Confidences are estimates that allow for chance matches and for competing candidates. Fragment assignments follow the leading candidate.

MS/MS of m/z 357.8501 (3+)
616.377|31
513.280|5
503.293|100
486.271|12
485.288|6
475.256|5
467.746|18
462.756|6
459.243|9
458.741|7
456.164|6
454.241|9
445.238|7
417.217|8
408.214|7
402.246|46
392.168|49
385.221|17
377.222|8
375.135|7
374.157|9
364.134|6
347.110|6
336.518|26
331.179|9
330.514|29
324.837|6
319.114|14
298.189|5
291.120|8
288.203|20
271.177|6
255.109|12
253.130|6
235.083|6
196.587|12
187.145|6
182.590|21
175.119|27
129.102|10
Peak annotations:
175.12: y1 +R
288.20: y2 +L
402.25: y3 +N
503.29: y4 +T
616.38: y5 +L
377.22: y6^2+ +H
462.76: y8^2+ +GN
456.16: b4
271.18: y2-17
385.22: y3-17
485.29: y4-18
486.27: y4-17
454.24: y8-17^2+
255.11: b3-64
392.17: b4-64
336.52: p-64^3+
Best hit: M[Oxidation]GNHLTNLR 0.99
Modifications: oxidation on M1
Molecular formula: C43H74N16O14S
Theoretical neutral mass: 1070.5291 Da
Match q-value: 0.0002
Observed mass: 1070.528 Da

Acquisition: The sample was prepared from Mus musculus. The digesting enzyme was trypsin. Which instrument and fragmentation? Orbitrap Exploris 480 and HCD.